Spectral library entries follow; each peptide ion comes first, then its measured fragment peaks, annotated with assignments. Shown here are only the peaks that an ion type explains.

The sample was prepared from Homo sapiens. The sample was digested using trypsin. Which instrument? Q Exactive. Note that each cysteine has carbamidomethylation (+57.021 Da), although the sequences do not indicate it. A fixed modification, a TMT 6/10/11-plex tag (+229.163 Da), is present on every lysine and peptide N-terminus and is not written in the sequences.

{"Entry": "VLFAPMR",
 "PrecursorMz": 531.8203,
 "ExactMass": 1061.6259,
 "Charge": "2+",
 "peakList": [[104.053, 29, "immonium M"], [120.081, 108, "immonium F"], [141.102, 17, "int(AP-28)"], [157.109, 24, "y1-18"], [158.093, 103, "y1-17"], [169.097, 23, "int(AP)"], [175.119, 651, "y1"], [201.106, 169, "int(PM-28)"], [229.100, 151, "int(PM)"], [230.170, 790, "tag ion"], [233.165, 39, "int(LF-28)"], [261.160, 64, "int(LF)"], [289.133, 141, "y2-17"], [300.137, 15, "int(APM)"], [301.244, 311, "a1"], [306.160, 22, "y2"], [329.239, 461, "b1"], [332.197, 34, "int(LFA)"], [386.186, 664, "y3-17"], [403.212, 195, "y3"], [414.328, 53, "a2"], [442.323, 559, "b2"], [457.223, 157, "y4-17"], [474.249, 139, "y4"], [522.815, 25, "precursor-18^2+"], [561.396, 130, "a3"], [589.391, 844, "b3"], [604.290, 36, "y5-17"], [621.318, 211, "y5"], [632.433, 109, "a4"], [660.428, 1000, "b4"], [717.376, 18, "y6-17"], [734.401, 457, "y6"], [757.481, 33, "b5"]]}
Confidence: 99%

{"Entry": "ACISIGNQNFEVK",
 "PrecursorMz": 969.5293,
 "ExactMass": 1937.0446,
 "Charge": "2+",
 "peakList": [[201.123, 33, "int(IS)"], [230.170, 1000, "tag ion"], [246.127, 70, "int(CI-28)"], [262.118, 23, "int(NF)"], [273.212, 173, "a1"], [274.123, 32, "int(CI)"], [277.119, 33, "int(FE)"], [300.130, 29, "int(GNQ)"], [301.207, 305, "b1"], [376.276, 409, "y1"], [433.244, 246, "a2"], [461.238, 608, "b2"], [475.344, 194, "y2"], [546.328, 217, "a3"], [574.323, 255, "b3"], [586.378, 50, "y3-18"], [604.387, 104, "y3"], [633.361, 94, "a4"], [643.346, 171, "b4-18"], [661.355, 455, "b4"], [746.446, 105, "a5"], [751.456, 98, "y4"], [756.424, 52, "b5-18"], [774.440, 126, "b5"], [831.463, 124, "b6"], [865.499, 74, "y5"], [945.502, 105, "b7"], [993.554, 25, "y6"], [1045.566, 26, "a8"], [1073.561, 67, "b8"], [1164.626, 73, "y8"], [1187.606, 54, "b9"]]}
Confidence: 99%